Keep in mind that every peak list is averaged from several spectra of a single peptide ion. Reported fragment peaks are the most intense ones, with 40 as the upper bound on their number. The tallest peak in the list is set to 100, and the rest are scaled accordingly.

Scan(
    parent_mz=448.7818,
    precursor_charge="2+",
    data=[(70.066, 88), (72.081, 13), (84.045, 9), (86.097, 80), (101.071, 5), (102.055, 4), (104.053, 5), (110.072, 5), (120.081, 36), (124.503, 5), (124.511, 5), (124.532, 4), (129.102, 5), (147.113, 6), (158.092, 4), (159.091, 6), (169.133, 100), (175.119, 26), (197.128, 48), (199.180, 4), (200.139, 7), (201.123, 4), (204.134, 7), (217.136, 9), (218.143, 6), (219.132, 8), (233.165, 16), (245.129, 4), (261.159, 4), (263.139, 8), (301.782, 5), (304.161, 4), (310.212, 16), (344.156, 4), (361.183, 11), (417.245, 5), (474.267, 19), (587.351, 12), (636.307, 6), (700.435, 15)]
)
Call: PVLIIGER - 99%
Molecular formula: C41H73N11O11
Protein: Psp operon transcriptional activator (pspF, P37344)
Residues: 31-38
Residues whose order the peaks leave open: P1-V2
What each peak is:
m/z 169.13: a(2)
m/z 70.07: P immonium
m/z 86.10: L/I immonium
m/z 197.13: b(2)
m/z 175.12: y(1)
m/z 474.27: y(4)
m/z 310.21: b(3)
m/z 700.44: y(6)
m/z 72.08: V immonium
m/z 587.35: y(5)
m/z 361.18: y(3)
m/z 84.05: E-H2O immonium
m/z 158.09: y(1)-NH3
m/z 304.16: y(2)
m/z 344.16: y(3)-NH3
m/z 102.06: E immonium

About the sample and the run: Biological source: Escherichia coli. The technique used to fragment the peptides was HCD.